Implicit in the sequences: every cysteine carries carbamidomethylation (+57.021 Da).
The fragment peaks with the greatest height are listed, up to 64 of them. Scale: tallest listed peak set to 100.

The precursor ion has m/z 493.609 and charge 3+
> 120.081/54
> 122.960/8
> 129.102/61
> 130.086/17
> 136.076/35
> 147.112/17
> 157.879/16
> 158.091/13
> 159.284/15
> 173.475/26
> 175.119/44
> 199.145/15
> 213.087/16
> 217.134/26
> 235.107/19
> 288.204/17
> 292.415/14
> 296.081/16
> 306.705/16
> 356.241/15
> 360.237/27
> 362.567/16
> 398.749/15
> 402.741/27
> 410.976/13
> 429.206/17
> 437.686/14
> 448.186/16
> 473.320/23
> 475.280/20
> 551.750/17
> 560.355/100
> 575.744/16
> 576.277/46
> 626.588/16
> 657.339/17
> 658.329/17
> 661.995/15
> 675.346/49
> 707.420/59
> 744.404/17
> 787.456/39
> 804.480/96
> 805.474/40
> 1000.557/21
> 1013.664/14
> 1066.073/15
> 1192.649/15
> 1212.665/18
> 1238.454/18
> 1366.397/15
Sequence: KNDAFVPFSIGKR (0.99)
Mods: none
Chemical formula: C68H107N19O18
Matched intensity: 51%
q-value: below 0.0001
From protein: Cytochrome P450 2A5 (Cyp2a5, P20852)
Position in protein: 425-437
Taxon: Mus musculus
Observed mass: 1477.805 Da
Marked peaks:
120.08 F immonium
158.09 y1-NH3
175.12 y1
235.11 int FS
360.24 y3
402.74 y7++
429.21 b4
448.19 int NDAF
473.32 y4
560.36 y5
576.28 b5
657.34 b6-H2O
658.33 b6-NH3
675.35 b6
707.42 y6
787.46 y7-NH3
804.48 y7

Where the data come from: Sample: Mus musculus. Enzymatic digestion was performed using trypsin. Data acquired on Orbitrap Fusion.